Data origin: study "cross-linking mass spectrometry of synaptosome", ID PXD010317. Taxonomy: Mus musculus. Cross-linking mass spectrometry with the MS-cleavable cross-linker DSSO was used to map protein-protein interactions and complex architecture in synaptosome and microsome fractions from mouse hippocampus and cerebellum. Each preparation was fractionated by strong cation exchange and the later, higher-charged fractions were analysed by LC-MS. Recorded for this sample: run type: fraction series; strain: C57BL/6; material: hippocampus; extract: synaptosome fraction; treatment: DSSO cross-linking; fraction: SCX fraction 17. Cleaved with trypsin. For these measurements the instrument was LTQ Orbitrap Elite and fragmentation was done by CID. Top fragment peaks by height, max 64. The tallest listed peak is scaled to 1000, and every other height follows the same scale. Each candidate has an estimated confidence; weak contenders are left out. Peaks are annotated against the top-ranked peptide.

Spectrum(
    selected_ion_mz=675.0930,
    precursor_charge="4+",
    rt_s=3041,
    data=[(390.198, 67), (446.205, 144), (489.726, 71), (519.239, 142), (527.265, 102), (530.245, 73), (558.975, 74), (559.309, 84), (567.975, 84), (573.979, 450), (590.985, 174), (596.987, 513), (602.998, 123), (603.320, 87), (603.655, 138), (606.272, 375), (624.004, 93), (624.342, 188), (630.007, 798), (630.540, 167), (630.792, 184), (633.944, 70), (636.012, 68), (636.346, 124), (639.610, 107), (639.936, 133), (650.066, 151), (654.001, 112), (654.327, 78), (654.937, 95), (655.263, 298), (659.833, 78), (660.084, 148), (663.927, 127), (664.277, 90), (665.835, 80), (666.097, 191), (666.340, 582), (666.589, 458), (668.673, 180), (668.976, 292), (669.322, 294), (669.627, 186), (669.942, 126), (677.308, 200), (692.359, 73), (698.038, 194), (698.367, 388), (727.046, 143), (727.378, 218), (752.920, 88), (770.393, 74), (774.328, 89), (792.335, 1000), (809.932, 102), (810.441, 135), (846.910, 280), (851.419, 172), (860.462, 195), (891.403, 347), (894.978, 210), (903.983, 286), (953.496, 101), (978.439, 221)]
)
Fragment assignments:
390.198	y3+
519.239	y4+
606.272	y5+
677.308	y6+
792.335	y7+
891.403	y8+
446.205	y8++
978.439	y9+
489.726	y9++
752.920	b13++
860.462	b15++
573.979	b15+++
903.983	b16++
636.012	b17+++
698.038	b19+++
727.046	b20+++
774.328	y7-H2O+
894.978	b16-H2O++
636.346	b17+++ 13C
698.367	b19+++ 13C
727.378	b20+++ 13C
Peptide call: VQALQQRRPEAVQNTSVDASEDQK
Conf.: strong, 90%
Runners-up: none close
Formula: C110H185N37O42
Theoretical neutral mass: 2696.3478 Da
Precursor mass error: -1.8 ppm
Matched intensity: 39%
Backbone bonds with an ion: 8 of 23
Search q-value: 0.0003